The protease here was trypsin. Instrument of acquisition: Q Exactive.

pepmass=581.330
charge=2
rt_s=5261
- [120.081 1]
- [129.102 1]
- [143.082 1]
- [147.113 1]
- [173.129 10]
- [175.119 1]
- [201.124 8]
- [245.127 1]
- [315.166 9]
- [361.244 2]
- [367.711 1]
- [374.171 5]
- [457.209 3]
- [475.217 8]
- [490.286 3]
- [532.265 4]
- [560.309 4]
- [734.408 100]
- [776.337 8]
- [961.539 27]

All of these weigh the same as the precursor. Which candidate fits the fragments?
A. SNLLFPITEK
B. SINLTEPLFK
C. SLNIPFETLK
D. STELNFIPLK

Answer: C
Matching the b and y ions to the spectrum gives 5 for A, 6 for B, 8 for C and 1 for D.

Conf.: near certain, 99%
Peak identities: 147.11 [y1]; 361.24 [y3]; 490.29 [y4]; 734.41 [y6]; 367.71 [y6(2+)]; 961.54 [y8]; 201.12 [b2]; 315.17 [b3]; 129.10 [y1-H2O]; 173.13 [a2]; 245.13 [int. PF]; 374.17 [int. PFE]; 475.22 [int. PFET]; 120.08 [Imm-F]